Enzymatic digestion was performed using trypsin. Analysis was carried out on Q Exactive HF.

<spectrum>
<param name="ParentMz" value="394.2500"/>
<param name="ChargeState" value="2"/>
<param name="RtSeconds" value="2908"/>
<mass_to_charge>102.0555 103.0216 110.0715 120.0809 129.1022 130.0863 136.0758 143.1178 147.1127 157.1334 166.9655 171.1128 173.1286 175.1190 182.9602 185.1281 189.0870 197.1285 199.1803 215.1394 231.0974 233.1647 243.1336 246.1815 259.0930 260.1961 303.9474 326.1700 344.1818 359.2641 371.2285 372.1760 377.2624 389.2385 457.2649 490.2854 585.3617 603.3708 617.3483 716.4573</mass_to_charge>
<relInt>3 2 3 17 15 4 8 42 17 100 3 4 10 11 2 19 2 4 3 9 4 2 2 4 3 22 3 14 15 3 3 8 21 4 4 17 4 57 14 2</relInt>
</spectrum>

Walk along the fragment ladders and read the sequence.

The precursor ion at m/z 394.2500 carries charge 2+, so its neutral mass is 786.485 Da.

Series: y; read from: C-terminus; start: water plus a proton (19.018):
y1 147.1127: +128.0949 = K
y2 260.1961: +113.0834 = L/I
y3 389.2385: +129.0424 = E
y4 490.2854: +101.0469 = T
y5 603.3708: +113.0854 = L/I
y6 716.4573: +113.0865 = L/I
Step from the final y ion to the whole peptide (MH+): 71.04 = A

Spectrum assigned to AILTELK (calc. 786.485 Da). The mass differences alone cannot distinguish L from I.

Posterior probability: 99%
Fragment assignments: y1 147.11, y2 260.20, y3 389.24, y4 490.29, y5 603.37, y6 716.46, b2 185.13, y1-H2O 129.10, y1-NH3 130.09, y3-H2O 371.23, y5-H2O 585.36, a2 157.13, int(LT-H2O) 197.13, int(LT) 215.14, int(TE) 231.10, int(EL) 243.13, int(LTE-H2O) 326.17, int(LTE) 344.18, int(ILTE) 457.26, Imm-E 102.06